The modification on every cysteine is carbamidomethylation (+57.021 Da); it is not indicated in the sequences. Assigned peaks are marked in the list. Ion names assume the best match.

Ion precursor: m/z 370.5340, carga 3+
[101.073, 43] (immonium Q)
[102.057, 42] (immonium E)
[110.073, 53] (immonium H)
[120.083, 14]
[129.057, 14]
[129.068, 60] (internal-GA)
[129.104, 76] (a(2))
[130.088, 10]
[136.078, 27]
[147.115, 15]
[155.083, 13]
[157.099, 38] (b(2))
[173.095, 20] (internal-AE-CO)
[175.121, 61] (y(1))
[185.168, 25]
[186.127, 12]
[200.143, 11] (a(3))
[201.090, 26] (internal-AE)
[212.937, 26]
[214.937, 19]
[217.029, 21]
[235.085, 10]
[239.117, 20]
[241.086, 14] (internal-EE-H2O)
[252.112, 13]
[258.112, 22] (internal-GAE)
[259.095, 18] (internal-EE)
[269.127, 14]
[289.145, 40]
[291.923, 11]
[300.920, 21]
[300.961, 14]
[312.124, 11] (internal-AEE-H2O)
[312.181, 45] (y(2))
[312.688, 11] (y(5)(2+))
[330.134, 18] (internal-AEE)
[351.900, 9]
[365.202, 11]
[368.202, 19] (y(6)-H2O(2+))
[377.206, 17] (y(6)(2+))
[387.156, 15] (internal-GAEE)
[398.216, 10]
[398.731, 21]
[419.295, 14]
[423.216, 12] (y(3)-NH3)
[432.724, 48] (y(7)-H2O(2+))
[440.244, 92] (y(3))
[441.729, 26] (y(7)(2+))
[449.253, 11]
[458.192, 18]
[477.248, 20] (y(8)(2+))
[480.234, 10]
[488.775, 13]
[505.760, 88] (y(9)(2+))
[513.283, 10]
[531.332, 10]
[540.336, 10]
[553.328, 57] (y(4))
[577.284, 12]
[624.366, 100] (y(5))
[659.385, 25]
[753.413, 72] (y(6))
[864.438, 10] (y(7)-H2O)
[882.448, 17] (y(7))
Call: VGAEEAIQHR
Estimated probability: 0.99
Molecular formula: C46H76N16O16
Error: +15.9 ppm
Matched intensity: 69%
Bonds covered: 9 of 9
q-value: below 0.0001
From protein: D-alanine aminotransferase (dat, A0A7Z8CYZ4)
Order not shown by the fragments: none

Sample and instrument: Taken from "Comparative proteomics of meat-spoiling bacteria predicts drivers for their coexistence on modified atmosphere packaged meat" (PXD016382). Conditions of this sample: material: bacterial cells; medium: meat simulation medium; time: exponential growth phase. Proteolytic enzyme: trypsin. Spectra were recorded on Q Exactive HF-X using HCD fragmentation.